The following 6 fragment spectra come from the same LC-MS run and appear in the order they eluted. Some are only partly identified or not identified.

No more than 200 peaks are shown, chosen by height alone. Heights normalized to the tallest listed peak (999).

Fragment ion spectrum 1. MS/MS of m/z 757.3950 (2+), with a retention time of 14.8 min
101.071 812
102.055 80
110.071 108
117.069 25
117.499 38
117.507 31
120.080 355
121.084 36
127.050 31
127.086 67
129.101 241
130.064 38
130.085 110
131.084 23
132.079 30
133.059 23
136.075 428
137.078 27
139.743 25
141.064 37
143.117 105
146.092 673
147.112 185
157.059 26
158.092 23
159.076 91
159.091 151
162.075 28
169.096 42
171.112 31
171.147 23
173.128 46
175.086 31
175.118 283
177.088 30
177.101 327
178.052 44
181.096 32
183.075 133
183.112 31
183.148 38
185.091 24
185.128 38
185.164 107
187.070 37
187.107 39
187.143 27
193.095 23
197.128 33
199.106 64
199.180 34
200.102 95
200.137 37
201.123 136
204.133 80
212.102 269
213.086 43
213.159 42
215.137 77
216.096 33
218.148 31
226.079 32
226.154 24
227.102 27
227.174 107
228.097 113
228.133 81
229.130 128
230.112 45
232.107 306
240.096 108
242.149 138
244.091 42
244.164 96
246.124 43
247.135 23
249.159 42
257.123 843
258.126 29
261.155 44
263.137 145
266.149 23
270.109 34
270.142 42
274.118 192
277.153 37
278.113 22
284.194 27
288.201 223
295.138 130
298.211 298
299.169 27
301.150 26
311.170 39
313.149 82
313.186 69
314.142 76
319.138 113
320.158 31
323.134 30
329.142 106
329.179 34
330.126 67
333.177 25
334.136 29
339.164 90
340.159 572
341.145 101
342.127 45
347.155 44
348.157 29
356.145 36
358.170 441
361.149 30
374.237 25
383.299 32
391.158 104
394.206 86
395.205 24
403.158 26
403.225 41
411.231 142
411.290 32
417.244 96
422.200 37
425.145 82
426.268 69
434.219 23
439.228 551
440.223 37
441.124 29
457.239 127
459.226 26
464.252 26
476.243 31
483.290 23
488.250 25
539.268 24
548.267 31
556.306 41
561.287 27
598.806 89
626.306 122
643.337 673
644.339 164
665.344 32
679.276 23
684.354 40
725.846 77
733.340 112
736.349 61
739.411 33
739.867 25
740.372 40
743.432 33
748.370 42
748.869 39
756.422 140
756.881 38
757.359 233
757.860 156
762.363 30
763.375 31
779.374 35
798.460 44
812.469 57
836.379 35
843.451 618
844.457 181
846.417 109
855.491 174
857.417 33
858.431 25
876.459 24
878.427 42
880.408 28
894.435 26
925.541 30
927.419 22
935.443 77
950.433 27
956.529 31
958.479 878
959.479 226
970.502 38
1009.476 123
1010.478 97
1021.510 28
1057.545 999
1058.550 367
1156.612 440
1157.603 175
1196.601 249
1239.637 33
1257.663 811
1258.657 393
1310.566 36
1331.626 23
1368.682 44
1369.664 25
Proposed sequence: [Carbamidomethyl]-AQTVVDSLPEELR
Posterior probability: 75%
Matched peaks: a1 at 101.071; imm E at 102.055; y1-NH3 at 158.092; int TV-CO at 173.128; y1 at 175.118; int TV-H2O at 183.112; int PE-CO at 199.106; int TV at 201.123; int QT-H2O at 212.102; int PE at 227.102; a2 at 229.130; int QT at 230.112; b2-NH3 at 240.096; b2 at 257.123; b2 M+1 at 258.126; y2 at 288.201; int QTV-H2O at 311.170; int QTV at 329.179; b3-H2O at 340.159; b3-NH3 at 341.145; int PEE at 356.145; b3 at 358.170; y3 at 417.244; b4-H2O at 439.228; b4 at 457.239; b5 at 556.306; y5-NH3 at 626.306; y5 at 643.337; y5 M+1 at 644.339; y12-H2O++ at 684.354; y7 at 843.451; y7 M+1 at 844.457; y8 at 958.479; y8 M+1 at 959.479; y9 at 1057.545; y9 M+1 at 1058.550; y10 at 1156.612; y11 at 1257.663; y11 M+1 at 1258.657; y12-NH3 at 1368.682

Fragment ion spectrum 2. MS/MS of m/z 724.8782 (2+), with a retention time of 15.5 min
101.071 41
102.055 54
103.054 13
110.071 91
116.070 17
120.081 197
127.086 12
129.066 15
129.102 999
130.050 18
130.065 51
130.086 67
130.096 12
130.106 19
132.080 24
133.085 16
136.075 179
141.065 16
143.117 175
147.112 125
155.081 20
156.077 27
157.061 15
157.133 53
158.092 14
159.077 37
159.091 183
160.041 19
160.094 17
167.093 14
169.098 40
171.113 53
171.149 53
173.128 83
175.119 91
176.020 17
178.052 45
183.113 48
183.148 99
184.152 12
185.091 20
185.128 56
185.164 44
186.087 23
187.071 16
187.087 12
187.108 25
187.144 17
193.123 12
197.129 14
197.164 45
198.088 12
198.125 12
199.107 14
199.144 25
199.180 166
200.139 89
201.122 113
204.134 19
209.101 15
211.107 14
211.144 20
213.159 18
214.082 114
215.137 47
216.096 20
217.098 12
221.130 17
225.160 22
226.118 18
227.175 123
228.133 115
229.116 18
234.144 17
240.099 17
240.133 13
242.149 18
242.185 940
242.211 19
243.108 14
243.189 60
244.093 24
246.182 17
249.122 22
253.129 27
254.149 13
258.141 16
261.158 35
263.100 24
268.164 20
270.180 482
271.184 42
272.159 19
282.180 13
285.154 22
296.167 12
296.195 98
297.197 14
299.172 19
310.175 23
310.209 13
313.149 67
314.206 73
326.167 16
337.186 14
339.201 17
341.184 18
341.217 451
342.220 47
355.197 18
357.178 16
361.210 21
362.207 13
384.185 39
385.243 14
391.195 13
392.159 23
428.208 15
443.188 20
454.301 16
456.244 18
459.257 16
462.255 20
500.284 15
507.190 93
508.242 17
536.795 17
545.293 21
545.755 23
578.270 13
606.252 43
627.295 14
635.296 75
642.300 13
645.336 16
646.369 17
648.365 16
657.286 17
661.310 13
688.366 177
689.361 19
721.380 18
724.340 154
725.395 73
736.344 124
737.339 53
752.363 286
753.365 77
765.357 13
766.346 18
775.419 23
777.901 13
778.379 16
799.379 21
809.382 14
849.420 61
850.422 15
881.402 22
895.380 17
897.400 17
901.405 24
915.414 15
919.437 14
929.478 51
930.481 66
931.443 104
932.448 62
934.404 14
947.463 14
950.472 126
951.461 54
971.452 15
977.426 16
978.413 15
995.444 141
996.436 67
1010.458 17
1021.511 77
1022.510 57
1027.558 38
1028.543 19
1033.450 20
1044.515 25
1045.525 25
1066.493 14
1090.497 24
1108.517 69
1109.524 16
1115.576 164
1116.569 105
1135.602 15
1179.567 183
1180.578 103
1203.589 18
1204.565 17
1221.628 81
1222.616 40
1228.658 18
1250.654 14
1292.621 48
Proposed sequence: [Carbamidomethyl]-VLAINEPFM[Oxidation]DVK
Posterior probability: 70%
Matched peaks: imm E at 102.055; imm F at 120.081; a1 at 129.102; y1-NH3 at 130.086; y1 at 147.112; int LA-CO at 157.133; int LA at 185.128; int IN-CO at 200.139; int NE-CO at 216.096; int IN at 228.133; a2 at 242.185; a2 M+1 at 243.189; int NE at 244.093; y2 at 246.182; b2 at 270.180; b2 M+1 at 271.184; int AIN at 299.172; b3 at 341.217; b3 M+1 at 342.220; int INE at 357.178; y3 at 361.210; int PFM[Oxidation] at 392.159; b4 at 454.301; int PFM[Oxidation]D at 507.190; y4 at 508.242; int PFM[Oxidation]DV at 606.252; y6-CH4SO at 688.366; y6 at 752.363; y6 M+1 at 753.365; y7 at 881.402; y8-CH4SO at 931.443; y8-CH4SO M+1 at 932.448; y8-NH3 at 978.413; y8 at 995.444; y10-CH4SO at 1115.576; y10 at 1179.567; y10 M+1 at 1180.578; y11-CH4SO at 1228.658

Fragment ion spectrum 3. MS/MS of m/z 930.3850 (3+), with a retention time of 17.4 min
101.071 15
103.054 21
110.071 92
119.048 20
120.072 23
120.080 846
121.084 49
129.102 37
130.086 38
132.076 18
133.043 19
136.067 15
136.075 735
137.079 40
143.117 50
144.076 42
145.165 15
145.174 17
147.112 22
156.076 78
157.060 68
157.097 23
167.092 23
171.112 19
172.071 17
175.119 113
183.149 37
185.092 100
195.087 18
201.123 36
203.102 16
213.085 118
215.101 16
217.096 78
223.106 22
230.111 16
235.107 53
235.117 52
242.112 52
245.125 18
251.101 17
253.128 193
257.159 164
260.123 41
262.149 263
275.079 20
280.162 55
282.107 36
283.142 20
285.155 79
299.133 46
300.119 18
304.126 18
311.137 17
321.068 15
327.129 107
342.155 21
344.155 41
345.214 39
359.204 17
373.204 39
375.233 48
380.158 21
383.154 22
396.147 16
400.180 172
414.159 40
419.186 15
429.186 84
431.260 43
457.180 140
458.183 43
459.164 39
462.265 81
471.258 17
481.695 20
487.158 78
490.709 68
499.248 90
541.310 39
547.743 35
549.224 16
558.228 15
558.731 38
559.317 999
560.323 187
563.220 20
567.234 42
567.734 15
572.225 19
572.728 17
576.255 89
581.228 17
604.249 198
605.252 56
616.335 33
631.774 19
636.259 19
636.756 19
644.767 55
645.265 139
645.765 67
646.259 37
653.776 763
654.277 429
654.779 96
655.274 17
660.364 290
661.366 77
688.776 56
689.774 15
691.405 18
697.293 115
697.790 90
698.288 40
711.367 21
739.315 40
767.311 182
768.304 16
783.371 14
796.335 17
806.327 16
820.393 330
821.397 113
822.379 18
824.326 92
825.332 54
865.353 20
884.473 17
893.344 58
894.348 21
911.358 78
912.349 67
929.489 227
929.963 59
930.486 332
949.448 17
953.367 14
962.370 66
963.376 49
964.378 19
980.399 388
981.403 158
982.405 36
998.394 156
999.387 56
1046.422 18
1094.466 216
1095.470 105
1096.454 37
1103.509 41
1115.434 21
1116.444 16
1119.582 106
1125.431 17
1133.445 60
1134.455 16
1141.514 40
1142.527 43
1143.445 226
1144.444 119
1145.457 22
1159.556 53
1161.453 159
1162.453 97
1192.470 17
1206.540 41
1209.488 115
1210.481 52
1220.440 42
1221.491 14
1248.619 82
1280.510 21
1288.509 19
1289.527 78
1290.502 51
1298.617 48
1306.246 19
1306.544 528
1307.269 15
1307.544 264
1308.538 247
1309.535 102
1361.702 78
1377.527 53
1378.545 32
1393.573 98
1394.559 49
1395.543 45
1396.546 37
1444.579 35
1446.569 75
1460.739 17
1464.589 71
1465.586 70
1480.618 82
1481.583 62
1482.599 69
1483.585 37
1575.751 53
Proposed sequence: DFGHFYGSSYFSSPDNC[Carbamidomethyl]C[Carbamidomethyl]TPSLSR selected as M+1
Posterior probability: 99%
Matched peaks: imm H at 110.071; imm F at 120.080; imm F M+1 at 121.084; imm C(cam) at 133.043; imm Y at 136.075; imm Y M+1 at 137.079; int SP-CO at 157.097; int GH-CO at 167.092; y1 at 175.119; int SP at 185.092; int GH at 195.087; int SL at 201.123; int PD at 213.085; int SY-CO at 223.106; a2 at 235.107; y2-NH3 at 245.125; int SY at 251.101; y2 at 262.149; int NC[Carbamidomethyl] at 275.079; y5++ at 280.162; int SPD-H2O at 282.107; int FY-CO at 283.142; int SPD at 300.119; int FY at 311.137; int C[Carbamidomethyl]C[Carbamidomethyl] at 321.068; int PDN at 327.129; int FGH at 342.155; y3 at 375.233; int SPDN at 414.159; a4 at 429.186; b4 at 457.180; b4 M+1 at 458.183; y4 at 462.265; int PDNC[Carbamidomethyl] at 487.158; y5-H2O at 541.310; y5 at 559.317; y5 M+1 at 560.323; b10-H2O++ at 572.225; b10-H2O++ M+1 at 572.728; a5 at 576.255; b10++ at 581.228; b5 at 604.249; b5 M+1 at 605.252; y11-H2O++ at 644.767; y11-NH3++ at 645.265; y11-NH3++ M+1 at 645.765; y11++ at 653.776; y11++ M+1 at 654.277; y11++ M+2 at 654.779; y6 at 660.364; y6 M+1 at 661.366; y12-NH3++ at 688.776; y12++ at 697.293; y12++ M+1 at 697.790; y12++ M+2 at 698.288; a6 at 739.315; b6 at 767.311; a7 at 796.335; b7-H2O at 806.327; y7 at 820.393; y7 M+1 at 821.397; b7 at 824.326; b7 M+1 at 825.332; b8 at 911.358; b9 at 998.394; y9 at 1094.466; y9 M+1 at 1095.470; b10-H2O at 1143.445; b10-H2O M+1 at 1144.444; b10-H2O M+2 at 1145.457; b10 at 1161.453; b10 M+1 at 1162.453; y10-NH3 at 1192.470; y10 at 1209.488; y11-NH3 at 1289.527; y11 at 1306.544; y11 M+1 at 1307.544; y11 M+2 at 1308.538; y11 M+3 at 1309.535; y12 at 1393.573; prec++ at 1394.559; b13-H2O at 1464.589; b13-H2O M+1 at 1465.586; y13 at 1480.618; b13 at 1482.599

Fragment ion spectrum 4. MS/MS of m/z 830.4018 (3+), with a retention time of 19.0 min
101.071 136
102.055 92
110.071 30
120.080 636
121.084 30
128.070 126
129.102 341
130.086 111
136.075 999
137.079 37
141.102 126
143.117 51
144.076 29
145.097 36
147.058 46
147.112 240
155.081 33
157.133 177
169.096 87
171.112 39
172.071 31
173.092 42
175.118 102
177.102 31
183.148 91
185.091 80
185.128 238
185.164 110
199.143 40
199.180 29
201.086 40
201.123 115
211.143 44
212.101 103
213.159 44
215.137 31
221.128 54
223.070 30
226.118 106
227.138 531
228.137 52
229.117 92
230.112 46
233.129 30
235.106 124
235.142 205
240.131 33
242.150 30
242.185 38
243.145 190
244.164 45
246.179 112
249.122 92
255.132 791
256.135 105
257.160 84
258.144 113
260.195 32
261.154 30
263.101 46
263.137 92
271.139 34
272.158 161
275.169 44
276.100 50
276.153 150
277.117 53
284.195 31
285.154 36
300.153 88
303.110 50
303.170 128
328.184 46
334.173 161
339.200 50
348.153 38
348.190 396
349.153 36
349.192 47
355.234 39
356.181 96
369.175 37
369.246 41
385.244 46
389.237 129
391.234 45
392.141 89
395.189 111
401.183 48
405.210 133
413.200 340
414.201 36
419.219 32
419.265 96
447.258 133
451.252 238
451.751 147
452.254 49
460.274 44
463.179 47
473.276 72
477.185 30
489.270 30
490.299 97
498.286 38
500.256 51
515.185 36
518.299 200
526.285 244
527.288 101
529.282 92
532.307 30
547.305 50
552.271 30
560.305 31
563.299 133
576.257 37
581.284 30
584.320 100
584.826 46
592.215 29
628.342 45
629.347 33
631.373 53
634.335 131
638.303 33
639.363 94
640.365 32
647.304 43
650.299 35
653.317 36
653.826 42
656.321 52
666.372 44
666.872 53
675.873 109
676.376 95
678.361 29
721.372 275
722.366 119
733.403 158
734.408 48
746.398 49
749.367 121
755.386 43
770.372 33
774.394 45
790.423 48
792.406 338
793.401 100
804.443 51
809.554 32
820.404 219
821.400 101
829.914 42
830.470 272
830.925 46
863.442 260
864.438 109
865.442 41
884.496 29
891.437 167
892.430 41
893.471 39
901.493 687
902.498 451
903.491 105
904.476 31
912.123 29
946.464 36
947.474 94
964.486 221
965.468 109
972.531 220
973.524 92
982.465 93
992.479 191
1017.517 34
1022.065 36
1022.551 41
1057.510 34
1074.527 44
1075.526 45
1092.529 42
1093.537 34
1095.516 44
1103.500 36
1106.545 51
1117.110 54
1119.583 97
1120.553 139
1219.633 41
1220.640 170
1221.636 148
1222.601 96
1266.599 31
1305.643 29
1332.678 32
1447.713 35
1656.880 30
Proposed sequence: LAYVALDFEAEM[Oxidation]QTAASSPSLEK selected as M+2
Posterior probability: 65%
Also possible: LAYVALDFEAEM[Oxidation]Q[Deamidated]TAASSPSLEK selected as M+1 (20%)
Matched peaks, assuming the first: imm Q at 101.071; imm E at 102.055; imm F at 120.080; imm F M+1 at 121.084; y1-H2O at 129.102; y1-NH3 at 130.086; imm Y at 136.075; imm Y M+1 at 137.079; y1 at 147.112; a2 at 157.133; b2 at 185.128; int AAS-H2O at 212.101; int AAS at 230.112; y2-H2O at 258.144; y2 at 276.153; int VAL at 284.195; int ALD at 300.153; int AYV at 334.173; int FEA at 348.153; b3 at 348.190; b3 M+1 at 349.192; y3 at 389.237; int DFE at 392.141; int AYVA at 405.210; a4 at 419.265; b4 at 447.258; int DFEA at 463.179; a5 at 490.299; b5 at 518.299; b6 at 631.373; b7 at 746.398; b8 at 893.471; b10-H2O at 1075.526; b11 at 1222.601

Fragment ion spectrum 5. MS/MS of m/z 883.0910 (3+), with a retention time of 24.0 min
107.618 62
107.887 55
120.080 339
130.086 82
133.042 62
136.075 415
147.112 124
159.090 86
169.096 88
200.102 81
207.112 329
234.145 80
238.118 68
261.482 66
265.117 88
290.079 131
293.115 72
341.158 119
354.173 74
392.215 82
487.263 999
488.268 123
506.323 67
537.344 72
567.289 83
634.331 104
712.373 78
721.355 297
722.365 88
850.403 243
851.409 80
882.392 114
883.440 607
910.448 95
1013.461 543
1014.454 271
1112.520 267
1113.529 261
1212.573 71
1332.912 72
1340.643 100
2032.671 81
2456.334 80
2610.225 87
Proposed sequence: SFPASLETLAQC[Carbamidomethyl]EVVYESFPGWK selected as M+2
Posterior probability: 90%
Matched peaks: imm F at 120.080; y1-NH3 at 130.086; imm C(cam) at 133.042; imm Y at 136.075; y1 at 147.112; imm W at 159.090; int PA at 169.096; int AQ at 200.102; a2 at 207.112; int C[Carbamidomethyl]E at 290.079; int PGW at 341.158; y4 at 487.263; y4 M+1 at 488.268; y5 at 634.331; y6 at 721.355; y7 at 850.403; y7 M+1 at 851.409; y8 at 1013.461; y9 at 1112.520; y9 M+1 at 1113.529; y11 at 1340.643

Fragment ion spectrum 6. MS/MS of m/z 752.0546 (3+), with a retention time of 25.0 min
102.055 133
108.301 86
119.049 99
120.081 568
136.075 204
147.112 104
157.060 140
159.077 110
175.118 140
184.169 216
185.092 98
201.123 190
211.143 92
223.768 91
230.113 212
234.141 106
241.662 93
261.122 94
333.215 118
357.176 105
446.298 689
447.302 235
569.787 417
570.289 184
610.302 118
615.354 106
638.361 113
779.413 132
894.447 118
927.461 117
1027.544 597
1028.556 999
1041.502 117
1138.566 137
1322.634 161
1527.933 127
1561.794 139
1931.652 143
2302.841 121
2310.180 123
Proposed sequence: FLQNSIGAVPSPFDC[Carbamidomethyl]FLALR selected as M+2
Posterior probability: 60%
Also possible: FLQN[Deamidated]SIGAVPSPFDC[Carbamidomethyl]FLALR selected as M+1 (25%)
Matched peaks, assuming the first: imm F at 120.081; y1 at 175.118; y9++ at 569.787; y9++ M+1 at 570.289; y6 at 779.413; y7 at 894.447; b10 at 1027.544; b10 M+1 at 1028.556; y8 at 1041.502; y9 at 1138.566; y11 at 1322.634

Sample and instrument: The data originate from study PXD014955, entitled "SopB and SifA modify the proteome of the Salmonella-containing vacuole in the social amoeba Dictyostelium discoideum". Species in the dataset: Dictyostelium discoideum and Salmonella enterica subsp. enterica serovar Typhimurium str. 14028S. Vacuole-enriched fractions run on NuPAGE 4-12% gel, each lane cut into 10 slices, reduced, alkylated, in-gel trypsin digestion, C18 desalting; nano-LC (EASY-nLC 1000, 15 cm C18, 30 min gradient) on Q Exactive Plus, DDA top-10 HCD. Proteins were digested with trypsin. Spectra were acquired by HCD fragmentation.